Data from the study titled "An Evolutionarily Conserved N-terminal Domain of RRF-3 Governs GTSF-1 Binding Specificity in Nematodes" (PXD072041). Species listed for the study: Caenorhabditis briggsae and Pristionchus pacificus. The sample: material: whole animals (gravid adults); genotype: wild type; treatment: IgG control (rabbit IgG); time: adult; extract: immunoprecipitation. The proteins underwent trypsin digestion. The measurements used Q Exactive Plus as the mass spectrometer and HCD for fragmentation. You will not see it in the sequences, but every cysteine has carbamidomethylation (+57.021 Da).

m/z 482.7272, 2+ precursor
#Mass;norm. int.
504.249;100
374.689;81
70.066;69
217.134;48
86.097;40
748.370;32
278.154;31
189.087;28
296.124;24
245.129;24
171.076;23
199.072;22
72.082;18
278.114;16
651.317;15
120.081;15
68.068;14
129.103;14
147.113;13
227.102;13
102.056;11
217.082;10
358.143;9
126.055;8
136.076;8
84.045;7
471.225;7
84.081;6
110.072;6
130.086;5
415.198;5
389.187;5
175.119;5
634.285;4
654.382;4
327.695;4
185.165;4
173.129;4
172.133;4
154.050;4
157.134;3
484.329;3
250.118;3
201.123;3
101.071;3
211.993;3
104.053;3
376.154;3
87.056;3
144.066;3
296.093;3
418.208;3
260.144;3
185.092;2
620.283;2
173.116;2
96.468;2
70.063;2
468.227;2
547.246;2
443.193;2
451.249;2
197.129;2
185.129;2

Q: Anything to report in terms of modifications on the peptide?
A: No modification to report.

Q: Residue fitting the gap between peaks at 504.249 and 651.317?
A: The spacing of 147.068 matches phenylalanine (F), whose residue mass is 147.068.

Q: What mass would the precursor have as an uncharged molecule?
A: 963.440 Da, which is the difference m/z − 1.00728 multiplied by 2.

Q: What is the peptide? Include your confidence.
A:
  ESPFPEMK: very strong, 99%

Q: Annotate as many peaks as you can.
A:
y1: 147.113
y2: 278.154
y4: 504.249
y5: 651.317
y6: 748.370
y6^2+: 374.689
y7^2+: 418.208
b2: 217.082
y1-H2O: 129.103
y1-NH3: 130.086
y2-H2O: 260.144
y3-H2O: 389.187
y5-NH3: 634.285
b2-H2O: 199.072
b3-H2O: 296.124
b4-H2O: 443.193
a1: 102.056
a2: 189.087
int(SP): 185.092
int(PF-CO): 217.134
int(PE): 227.102
int(PF): 245.129
int(PEM): 358.143
int(PFPE): 471.225
imm. P: 70.066
imm. E-H2O: 84.045
imm. K-NH3: 84.081
imm. M: 104.053
imm. F: 120.081

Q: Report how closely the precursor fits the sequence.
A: Calculated m/z: 482.7259; error: +2.8 ppm.

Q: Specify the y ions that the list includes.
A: y1, y2, y4, y5, y6 and y7.

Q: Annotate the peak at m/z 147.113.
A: The m/z 147.113 peak is y1, meaning the last residue (K), charge 1+.

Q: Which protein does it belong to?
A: Vit-6 (WBGene00278499, A0A2A6BXK3, Pristionchus pacificus), residues 362 to 369; number of other genes with the same peptide: 1.